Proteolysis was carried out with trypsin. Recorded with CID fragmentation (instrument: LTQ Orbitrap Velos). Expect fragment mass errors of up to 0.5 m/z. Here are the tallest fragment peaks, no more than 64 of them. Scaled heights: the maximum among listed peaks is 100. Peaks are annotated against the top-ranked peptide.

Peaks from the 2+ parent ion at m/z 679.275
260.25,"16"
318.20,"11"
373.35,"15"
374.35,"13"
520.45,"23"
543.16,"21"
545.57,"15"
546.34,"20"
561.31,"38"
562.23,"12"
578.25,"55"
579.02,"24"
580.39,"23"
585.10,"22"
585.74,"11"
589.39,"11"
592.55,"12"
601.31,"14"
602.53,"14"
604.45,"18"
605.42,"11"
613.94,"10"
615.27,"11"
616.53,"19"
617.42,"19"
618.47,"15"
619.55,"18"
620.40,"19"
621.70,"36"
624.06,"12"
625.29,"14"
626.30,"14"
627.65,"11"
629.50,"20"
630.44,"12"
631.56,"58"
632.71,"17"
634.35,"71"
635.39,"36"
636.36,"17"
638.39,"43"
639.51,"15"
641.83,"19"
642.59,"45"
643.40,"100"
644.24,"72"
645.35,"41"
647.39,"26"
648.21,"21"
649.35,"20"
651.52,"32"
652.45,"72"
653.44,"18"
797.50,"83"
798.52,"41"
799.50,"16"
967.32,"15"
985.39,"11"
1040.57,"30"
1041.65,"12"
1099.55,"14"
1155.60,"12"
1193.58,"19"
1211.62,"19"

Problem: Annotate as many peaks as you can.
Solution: y2 260.25, b3 318.20, y3 373.35, y4 520.45, b4-H2O 543.16, b4 561.31, b4+i 562.23, y8²⁺ 578.25, y5 634.35, y5+i 635.39, y6 797.50, y6+i 798.52, b7-H2O 967.32, b7 985.39, y7 1040.57, y7+i 1041.65, y8 1155.60, b9-H2O 1193.58, b9 1211.62

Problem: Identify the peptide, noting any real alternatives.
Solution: {"DSDY(+79.97)YNM(+15.99)LLK": "secure, 99%"}

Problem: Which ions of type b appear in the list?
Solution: b3, b4, b7 and b9.

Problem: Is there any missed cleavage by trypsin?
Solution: No missed sites.